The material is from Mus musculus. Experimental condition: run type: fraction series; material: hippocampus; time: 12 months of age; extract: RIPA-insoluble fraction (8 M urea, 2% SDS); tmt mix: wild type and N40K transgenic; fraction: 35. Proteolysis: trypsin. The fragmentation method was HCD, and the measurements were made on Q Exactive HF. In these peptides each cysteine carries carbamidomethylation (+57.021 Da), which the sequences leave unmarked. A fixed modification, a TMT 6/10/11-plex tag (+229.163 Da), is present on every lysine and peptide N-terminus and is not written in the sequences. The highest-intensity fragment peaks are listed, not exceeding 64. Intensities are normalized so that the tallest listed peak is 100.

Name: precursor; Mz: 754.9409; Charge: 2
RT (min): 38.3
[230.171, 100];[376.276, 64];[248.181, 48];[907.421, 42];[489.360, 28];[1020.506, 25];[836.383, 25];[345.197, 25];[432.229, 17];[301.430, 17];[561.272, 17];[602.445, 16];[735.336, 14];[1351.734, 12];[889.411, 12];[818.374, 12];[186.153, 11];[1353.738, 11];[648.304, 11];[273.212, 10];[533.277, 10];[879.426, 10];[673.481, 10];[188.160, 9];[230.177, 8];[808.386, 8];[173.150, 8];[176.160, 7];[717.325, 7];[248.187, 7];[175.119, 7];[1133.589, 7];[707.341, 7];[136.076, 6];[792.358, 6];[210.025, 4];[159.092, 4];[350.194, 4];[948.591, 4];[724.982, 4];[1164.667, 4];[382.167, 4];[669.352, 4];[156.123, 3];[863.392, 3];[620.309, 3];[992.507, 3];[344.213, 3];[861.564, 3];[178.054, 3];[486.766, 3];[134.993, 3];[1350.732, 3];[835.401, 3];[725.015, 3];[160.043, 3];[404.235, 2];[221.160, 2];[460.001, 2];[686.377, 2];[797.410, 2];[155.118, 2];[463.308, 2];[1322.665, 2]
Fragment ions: y1 at 376.276, y2 at 489.360, y3 at 602.445, y4 at 673.481, y6 at 861.564, y7 at 948.591, y9 at 1164.667, b1 at 345.197, b2 at 432.229, b3 at 561.272, b4 at 648.304, b5 at 735.336, b6 at 836.383, b7 at 907.421, b8 at 1020.506, b9 at 1133.589, b5-H2O at 717.325, b6-H2O at 818.374, b7-H2O at 889.411, a2 at 404.235, a3 at 533.277, a4 at 620.309, a5 at 707.341, a6 at 808.386, a7 at 879.426, a8 at 992.507, cleaved tag at 230.171
Candidates, best first: {"DSESSTALIK": "very likely"}
Chemical formula: C59[13C]8H115N13[15N]2O23 | Monoisotopic mass: 1507.8499 Da | Mass error: +11.5 ppm | Explained intensity: 67% | Cleavages seen: 9 of 9 | Taxon: Mus musculus | Observed mass: 1507.867 Da